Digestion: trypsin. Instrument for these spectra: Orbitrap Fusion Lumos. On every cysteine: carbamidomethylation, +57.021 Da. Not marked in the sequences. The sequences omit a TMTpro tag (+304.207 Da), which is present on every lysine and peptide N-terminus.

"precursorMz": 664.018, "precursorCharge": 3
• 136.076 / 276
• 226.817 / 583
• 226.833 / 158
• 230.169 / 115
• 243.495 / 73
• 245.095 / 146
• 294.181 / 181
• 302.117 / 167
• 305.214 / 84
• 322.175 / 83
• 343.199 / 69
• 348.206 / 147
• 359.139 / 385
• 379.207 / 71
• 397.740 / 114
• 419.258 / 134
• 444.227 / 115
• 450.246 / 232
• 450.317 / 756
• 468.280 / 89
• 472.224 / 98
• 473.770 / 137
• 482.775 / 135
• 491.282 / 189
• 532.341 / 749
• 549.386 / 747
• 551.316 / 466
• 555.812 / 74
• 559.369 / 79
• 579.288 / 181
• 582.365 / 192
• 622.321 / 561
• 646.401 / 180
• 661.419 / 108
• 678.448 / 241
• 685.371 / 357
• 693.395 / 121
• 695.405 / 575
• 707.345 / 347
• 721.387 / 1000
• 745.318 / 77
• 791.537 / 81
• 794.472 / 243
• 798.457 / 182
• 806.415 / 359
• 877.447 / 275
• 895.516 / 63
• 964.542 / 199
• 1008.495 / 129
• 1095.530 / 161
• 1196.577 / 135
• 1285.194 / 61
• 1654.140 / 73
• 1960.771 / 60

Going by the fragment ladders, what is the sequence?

Taking the precursor at m/z 664.018 with its charge of 3+, we get a neutral mass of 1989.032 Da.

The y ladder begins at 19.018 (water plus a proton) and is read from the C-terminus:
y ion 379.207: +360.189 = a gap, not read here
y ion 450.246: +71.039 = A
y ion 579.288: +129.042 = E
y ion 707.345: +128.057 = Q
y ion 806.415: +99.070 = V
y ion 877.447: +71.032 = A
y ion 1008.495: +131.048 = M
y ion 1095.530: +87.035 = S
y ion 1196.577: +101.047 = T
Step from the final y ion to the whole peptide (MH+): 793.46 = a gap, not read here

b ladder from the N-terminus, baseline proton = 1.007:
b1 419.258: +418.251 = N with the terminal +304.21
b2 532.341: +113.083 = L/I
b3 695.405: +163.064 = Y
b4 794.472: +99.067 = V
b5 895.516: +101.044 = T

That gives NLYVTSMAVQEA[gap 360.189]; these steps do not settle the rest. L stands for leucine or isoleucine, which have the same mass.

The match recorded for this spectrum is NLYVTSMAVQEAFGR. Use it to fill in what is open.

- FGR: calculated 360.191, observed 360.189
Total: 1989.031 Da calculated, 1989.032 Da from the precursor.

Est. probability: 99%
Identified fragments: 379.21 y3 +FGR | 450.25 y4 +A | 579.29 y5 +E | 707.35 y6 +Q | 806.42 y7 +V | 877.45 y8 +A | 1008.50 y9 +M | 1095.53 y10 +S | 1196.58 y11 +T | 419.26 b1 +N | 532.34 b2 +L | 695.41 b3 +Y | 794.47 b4 +V | 895.52 b5 +T | 964.54 b6-18 | 136.08 imm(Y) | 305.21 cleaved tag